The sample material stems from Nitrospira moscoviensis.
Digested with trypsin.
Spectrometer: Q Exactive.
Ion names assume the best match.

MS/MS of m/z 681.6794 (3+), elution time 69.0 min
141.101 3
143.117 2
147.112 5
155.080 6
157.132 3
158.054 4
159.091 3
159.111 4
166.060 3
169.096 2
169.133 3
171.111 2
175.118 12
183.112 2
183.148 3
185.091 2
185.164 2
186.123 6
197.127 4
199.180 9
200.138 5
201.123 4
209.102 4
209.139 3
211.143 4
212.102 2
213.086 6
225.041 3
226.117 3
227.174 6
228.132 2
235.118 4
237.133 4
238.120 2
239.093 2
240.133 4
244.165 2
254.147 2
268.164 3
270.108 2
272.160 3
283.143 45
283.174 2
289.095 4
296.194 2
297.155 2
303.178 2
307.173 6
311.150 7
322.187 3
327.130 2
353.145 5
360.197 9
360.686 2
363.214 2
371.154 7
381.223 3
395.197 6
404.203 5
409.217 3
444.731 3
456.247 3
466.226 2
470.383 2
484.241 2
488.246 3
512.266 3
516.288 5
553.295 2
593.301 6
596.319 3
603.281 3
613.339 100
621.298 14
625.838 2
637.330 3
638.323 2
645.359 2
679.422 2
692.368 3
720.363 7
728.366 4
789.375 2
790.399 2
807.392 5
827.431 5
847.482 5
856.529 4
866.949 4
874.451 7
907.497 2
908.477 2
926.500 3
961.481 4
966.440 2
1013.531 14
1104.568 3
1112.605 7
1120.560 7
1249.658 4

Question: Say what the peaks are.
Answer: 175.118 = y1; 303.178 = y3; 360.197 = y4; 516.288 = y6; 613.339 = y7; 307.173 = y7^2; 728.366 = y8; 827.431 = y9; 926.500 = y10; 1013.531 = y11; 1112.605 = y12; 1249.658 = y13; 866.949 = y18^2; 283.143 = a2; 155.080 = int PG; 185.091 = int PD-CO; 209.139 = int HV-CO; 213.086 = int PD; 237.133 = int HV; 254.147 = int PGV; 270.108 = int PDG; 272.160 = int GTI; 371.154 = int PDGT; 409.217 = int GTIH; 484.241 = int PDGTI; 621.298 = int PDGTIH

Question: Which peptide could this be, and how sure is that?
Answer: YFPDGTIHVSVVDPGVGGAR
P(correct): 0.99

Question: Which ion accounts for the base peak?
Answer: The peak at m/z 613.339 is y7: the last 7 residues (PGVGGAR), charge 1+.

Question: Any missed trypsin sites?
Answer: No missed sites.

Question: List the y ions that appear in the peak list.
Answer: y1, y3, y4, y6, y7, y8, y9, y10, y11, y12, y13 and y18.

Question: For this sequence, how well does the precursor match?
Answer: Calculated m/z: 681.6813; error: -2.8 ppm.